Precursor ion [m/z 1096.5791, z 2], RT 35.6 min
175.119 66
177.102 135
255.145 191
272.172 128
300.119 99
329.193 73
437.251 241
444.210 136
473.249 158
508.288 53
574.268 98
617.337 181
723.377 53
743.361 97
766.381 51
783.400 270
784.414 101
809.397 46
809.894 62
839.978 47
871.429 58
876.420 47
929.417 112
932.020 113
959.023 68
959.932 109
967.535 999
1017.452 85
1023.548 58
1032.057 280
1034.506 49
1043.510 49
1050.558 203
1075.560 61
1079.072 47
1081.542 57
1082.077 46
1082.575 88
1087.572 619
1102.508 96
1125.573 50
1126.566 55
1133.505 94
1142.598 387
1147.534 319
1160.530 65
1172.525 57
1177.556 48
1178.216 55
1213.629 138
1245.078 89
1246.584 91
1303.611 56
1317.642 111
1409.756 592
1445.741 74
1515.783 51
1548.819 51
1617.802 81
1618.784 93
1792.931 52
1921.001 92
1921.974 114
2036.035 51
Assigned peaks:
175.119 → y1
272.172 → y2
1142.598 → y11
1213.629 → y12
1409.756 → y14
839.978 → y16²⁺
932.020 → y18²⁺
967.535 → y19²⁺
1032.057 → y20²⁺
783.400 → b7
1050.558 → b10
1792.931 → b18
1921.001 → b19
255.145 → y2-NH3
1125.573 → y11-NH3
1548.819 → y15-NH3
959.023 → y19-NH3²⁺
1023.548 → y20-NH3²⁺
766.381 → b7-NH3
1087.572 → prec-H2O²⁺
Putative IDs: {"EEAPSLRPVAPPISAGGYQPR": "99%"}
Molecular formula: C97H154N28O30 | Theoretical neutral mass: 2191.1386 Da | Precursor mass error: +2.3 ppm | Explained intensity: 53% | Cleavages seen: 10 of 20 | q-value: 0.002 | Residues the ladder does not order: P4-S5, L6-R7, P8-V9, P11-Y18

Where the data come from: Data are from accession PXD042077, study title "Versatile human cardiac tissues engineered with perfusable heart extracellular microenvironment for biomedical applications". Organism(s): Sus scrofa domesticus. Conditions of this sample: material: decellularized heart extracellular matrix hydrogel. Peptides were produced with trypsin as the protease. Tandem mass spectra were obtained on Q Exactive HF by means of HCD fragmentation.